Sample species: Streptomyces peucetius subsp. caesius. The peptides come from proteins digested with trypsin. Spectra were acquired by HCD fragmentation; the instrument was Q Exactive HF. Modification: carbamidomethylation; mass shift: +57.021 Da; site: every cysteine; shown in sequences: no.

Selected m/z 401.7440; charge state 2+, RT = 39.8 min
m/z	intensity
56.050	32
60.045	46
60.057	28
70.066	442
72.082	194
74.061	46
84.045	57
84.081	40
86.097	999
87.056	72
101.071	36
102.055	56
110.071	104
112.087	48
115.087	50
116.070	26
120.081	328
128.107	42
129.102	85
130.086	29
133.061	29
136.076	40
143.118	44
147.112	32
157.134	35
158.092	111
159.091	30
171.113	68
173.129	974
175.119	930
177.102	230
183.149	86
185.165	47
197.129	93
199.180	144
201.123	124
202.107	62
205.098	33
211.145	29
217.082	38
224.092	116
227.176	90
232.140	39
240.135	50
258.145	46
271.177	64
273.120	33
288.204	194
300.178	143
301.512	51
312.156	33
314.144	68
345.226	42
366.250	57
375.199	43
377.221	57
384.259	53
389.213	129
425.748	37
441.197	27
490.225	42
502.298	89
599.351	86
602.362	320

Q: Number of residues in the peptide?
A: Its length is 8 residues.

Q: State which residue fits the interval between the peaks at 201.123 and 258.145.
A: Here the gap is 57.022, a match for glycine (G) with its residue mass of 57.021.

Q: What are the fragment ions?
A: 60.045 = a1, 86.097 = immonium L/I, 112.087 = immonium R-NH3, 143.118 = IG-CO internal, 158.092 = y1-NH3, 171.113 = IG internal, 173.129 = a2, 175.119 = y1, 199.180 = LL-CO internal, 201.123 = b2, 227.176 = LL internal, 232.140 = y2, 240.135 = b3-H2O, 258.145 = b3, 345.226 = y3, 602.362 = y6

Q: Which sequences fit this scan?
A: SIGSLLGR
Assignment confidence: 0.95
Close rivals: none found